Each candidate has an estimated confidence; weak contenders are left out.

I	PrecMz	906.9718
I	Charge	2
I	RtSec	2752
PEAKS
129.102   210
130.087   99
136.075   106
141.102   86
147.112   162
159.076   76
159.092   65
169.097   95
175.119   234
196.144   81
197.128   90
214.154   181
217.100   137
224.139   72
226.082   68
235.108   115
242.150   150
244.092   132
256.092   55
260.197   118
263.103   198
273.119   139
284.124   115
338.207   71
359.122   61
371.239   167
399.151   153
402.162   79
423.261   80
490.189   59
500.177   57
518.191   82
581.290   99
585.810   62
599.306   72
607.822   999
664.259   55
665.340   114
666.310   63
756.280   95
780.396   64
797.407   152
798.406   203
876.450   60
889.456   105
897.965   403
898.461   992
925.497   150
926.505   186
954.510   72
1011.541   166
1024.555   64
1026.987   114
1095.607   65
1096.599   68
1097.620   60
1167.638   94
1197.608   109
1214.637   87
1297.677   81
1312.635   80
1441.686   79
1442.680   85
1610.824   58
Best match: QLIEDWGGGTATGRPVR
Reliability: 90%
Modified residues: none
Share of listed intensity explained: 53%
Backbone bonds with an ion: 5 of 16
Measured neutral mass: 1811.929 Da
Order not shown by the fragments: Q1-L2, I3-E4, W6-R14, P15-V16
Assigned peaks: 159.076: int(GT) | 159.092: imm W | 175.119: y1 | 197.128: int(PV) | 214.154: a2 | 224.139: b2-H2O | 242.150: b2 | 273.119: int(GGGT) | 338.207: b3-NH3 | 371.239: y3 | 581.290: b5-H2O | 599.306: b5 | 607.822: y12^2 | 665.340: y13^2 | 897.965: precursor-H2O^2 | 898.461: precursor-NH3^2 | 954.510: y10-NH3 | 1011.541: y11-NH3 | 1197.608: y12-NH3 | 1214.637: y12 | 1312.635: y13-NH3 | 1441.686: y14-NH3 | 1442.680: y14-NH3 isotope

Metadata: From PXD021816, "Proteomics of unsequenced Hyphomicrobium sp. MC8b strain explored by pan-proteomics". This one is from Hyphomicrobium sp. MC8b. The sample: strain: MC8b; material: cells; medium: mineral minimal medium; time: exponential phase; genome: PRJEB40967. For digestion, trypsin was used. Instrument: Q Exactive HF.